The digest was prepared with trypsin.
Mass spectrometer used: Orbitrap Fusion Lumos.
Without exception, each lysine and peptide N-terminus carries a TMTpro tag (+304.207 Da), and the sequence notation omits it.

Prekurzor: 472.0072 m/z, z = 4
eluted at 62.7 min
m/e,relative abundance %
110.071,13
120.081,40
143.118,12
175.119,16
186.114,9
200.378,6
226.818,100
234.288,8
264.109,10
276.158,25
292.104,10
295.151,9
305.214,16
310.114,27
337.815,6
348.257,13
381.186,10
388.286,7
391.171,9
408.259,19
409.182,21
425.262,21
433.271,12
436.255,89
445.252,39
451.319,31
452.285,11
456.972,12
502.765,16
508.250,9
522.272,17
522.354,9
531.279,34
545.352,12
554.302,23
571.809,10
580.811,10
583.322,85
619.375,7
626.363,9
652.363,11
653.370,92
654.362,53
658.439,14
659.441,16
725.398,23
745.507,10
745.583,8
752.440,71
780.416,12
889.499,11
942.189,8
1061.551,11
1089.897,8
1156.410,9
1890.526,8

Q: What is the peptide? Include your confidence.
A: MFAAVGN[Deamidated]HVVELHR
Estimated probability: 0.99

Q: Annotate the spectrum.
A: y5 (653.37) | b1 (436.26) | b2 (583.32) | y6 (752.44) | b3 (654.36) | F immonium (120.08) | y7^2+ (445.25) | y9^2+ (531.28) | int(GN[Deamidated]H) (310.11) | y4 (554.30) | b4 (725.40) | int(VGN[Deamidated]H) (409.18) | y3 (425.26) | a1 (408.26) | y9-H2O^2+ (522.27) | y8^2+ (502.77) | y1 (175.12) | intact tag (305.21) | H immonium (110.07) | y7 (889.50) | y9 (1061.55) | y10^2+ (580.81) | y10-H2O^2+ (571.81) | y2-NH3 (295.15) | a3 (626.36)

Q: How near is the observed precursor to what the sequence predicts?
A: Computed m/z 472.0073, giving -0.2 ppm error.